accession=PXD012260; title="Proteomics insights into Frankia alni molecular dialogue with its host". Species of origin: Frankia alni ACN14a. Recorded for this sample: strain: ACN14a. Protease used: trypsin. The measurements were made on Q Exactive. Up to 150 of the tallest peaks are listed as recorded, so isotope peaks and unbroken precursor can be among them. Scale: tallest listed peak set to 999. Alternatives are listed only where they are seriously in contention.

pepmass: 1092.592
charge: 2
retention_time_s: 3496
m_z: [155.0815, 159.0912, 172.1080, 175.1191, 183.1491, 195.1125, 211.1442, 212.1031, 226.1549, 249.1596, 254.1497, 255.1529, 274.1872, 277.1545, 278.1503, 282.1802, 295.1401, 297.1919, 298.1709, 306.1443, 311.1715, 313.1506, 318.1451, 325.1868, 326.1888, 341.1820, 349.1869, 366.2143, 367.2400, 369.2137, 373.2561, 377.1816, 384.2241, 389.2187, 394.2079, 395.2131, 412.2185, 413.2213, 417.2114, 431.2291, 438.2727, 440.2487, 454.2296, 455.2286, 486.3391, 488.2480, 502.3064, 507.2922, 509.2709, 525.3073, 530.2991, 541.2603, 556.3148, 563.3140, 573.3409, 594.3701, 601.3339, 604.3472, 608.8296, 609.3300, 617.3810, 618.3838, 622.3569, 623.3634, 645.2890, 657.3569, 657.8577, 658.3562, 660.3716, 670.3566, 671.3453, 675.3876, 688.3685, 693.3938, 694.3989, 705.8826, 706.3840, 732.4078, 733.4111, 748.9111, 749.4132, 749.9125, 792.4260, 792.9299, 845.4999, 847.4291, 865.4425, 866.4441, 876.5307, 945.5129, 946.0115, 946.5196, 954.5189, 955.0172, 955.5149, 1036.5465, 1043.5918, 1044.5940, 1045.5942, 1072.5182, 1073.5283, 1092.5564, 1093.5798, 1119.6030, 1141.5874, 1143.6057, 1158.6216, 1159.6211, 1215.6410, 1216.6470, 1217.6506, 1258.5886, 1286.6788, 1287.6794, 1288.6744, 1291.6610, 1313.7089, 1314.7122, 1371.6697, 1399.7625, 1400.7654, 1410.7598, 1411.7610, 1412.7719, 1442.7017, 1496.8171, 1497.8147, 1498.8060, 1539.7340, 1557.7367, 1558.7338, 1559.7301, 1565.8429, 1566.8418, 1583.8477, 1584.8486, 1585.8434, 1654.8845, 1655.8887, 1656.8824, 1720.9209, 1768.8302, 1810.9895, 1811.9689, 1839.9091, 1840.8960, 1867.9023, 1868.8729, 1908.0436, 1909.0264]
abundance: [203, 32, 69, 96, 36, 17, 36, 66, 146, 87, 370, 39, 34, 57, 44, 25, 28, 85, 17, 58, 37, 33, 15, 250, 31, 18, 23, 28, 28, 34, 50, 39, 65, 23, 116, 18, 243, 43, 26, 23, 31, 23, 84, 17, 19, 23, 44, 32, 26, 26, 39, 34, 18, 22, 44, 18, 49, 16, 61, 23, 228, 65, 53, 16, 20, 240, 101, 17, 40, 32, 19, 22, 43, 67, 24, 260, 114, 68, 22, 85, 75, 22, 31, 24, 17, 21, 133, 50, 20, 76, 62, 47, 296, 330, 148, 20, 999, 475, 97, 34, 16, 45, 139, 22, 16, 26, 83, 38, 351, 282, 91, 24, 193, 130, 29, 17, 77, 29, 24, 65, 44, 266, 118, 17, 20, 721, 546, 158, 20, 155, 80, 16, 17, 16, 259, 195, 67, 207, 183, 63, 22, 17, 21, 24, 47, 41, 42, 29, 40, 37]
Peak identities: 175.12 [y1 +R] | 274.19 [y2 +V] | 373.26 [y3 +V] | 486.34 [y4 +I] | 617.38 [y5 +M] | 732.41 [y6 +D] | 845.50 [y7 +I] | 1043.59 [y9 +PT] | 1158.62 [y10 +D] | 1215.64 [y11 +G] | 1286.68 [y12 +A] | 1399.76 [y13 +L] | 1496.82 [y14 +P] | 748.91 [y14++] | 1583.85 [y15 +S] | 792.43 [y15++] | 1654.88 [y16 +A] | 1810.99 [y18 +GV] | 1908.04 [y19 +P] | 954.52 [y19++] | 277.15 [b2 +LY] | 431.23 [b4 +PG] | 530.30 [b5 +V] | 601.33 [b6 +A] | 688.37 [b7 +S] | 1141.59 [b12] | 1565.84 [y15-H2O] | 945.51 [y19-H2O++] | 670.36 [b7-H2O] | 249.16 [a2] | 502.31 [a5] | 573.34 [a6] | 660.37 [a7] | 155.08 [internal PG] | 183.15 [internal PL-CO] | 211.14 [internal PL] | 254.15 [internal PGV] | 282.18 [internal PLA] | 318.15 [internal YPG] | 325.19 [internal PGVA] | 369.21 [internal ASPL] | 412.22 [internal PGVAS] | 417.21 [internal YPGV] | 454.23 [internal PLAGD] | 509.27 [internal PGVASP] | 671.35 [internal PTIDMI] | 255.15 [internal PGV isotope] | 326.19 [internal PGVA isotope] | 413.22 [internal PGVAS isotope] | 455.23 [internal PLAGD isotope] | 618.38 [y5 isotope] | 733.41 [y6 isotope] | 749.41 [y14++ isotope] | 749.91 [y14++ 2nd isotope] | 792.93 [y15++ isotope] | 946.01 [y19-H2O++ isotope] | 946.52 [y19-H2O++ 2nd isotope] | 955.02 [y19++ isotope] | 955.51 [y19++ 2nd isotope] | 1044.59 [y9 isotope] | 1045.59 [y9 2nd isotope] | 1159.62 [y10 isotope] | 1287.68 [y12 isotope] | 1288.67 [y12 2nd isotope] | 1400.77 [y13 isotope] | 1497.81 [y14 isotope] | 1498.81 [y14 2nd isotope] | 1566.84 [y15-H2O isotope] | 1584.85 [y15 isotope] | 1585.84 [y15 2nd isotope] | 1655.89 [y16 isotope] | 1656.88 [y16 2nd isotope]
ID: LYPGVASPLAGDPTIDMIVVR
Chance of being right: 99%
Other contenders: n/a
Molecular formula: C99H162N24O29S | Theoretical neutral mass: 2183.1660 Da | Share of listed intensity explained: 67% | Cleavages seen: 18 of 20 | Measured neutral mass: 2183.169 Da | Stretches of unproven order: L1-Y2, P13-T14
Further peaks fit a co-eluting peptide: ERFPDELNAWLADPNVPPPGGESLISTVTR, charge 3, m/z 1093.22; its peaks: 563.31 [y5] | 1119.60 [y11] | 1216.65 [y12] | 1258.59 [b10] | 1313.71 [y13] | 1371.67 [b11] | 1410.76 [y14] | 1442.70 [b12] | 1557.74 [b13] | 1720.92 [y17] | 1768.83 [b15] | 1867.90 [b16]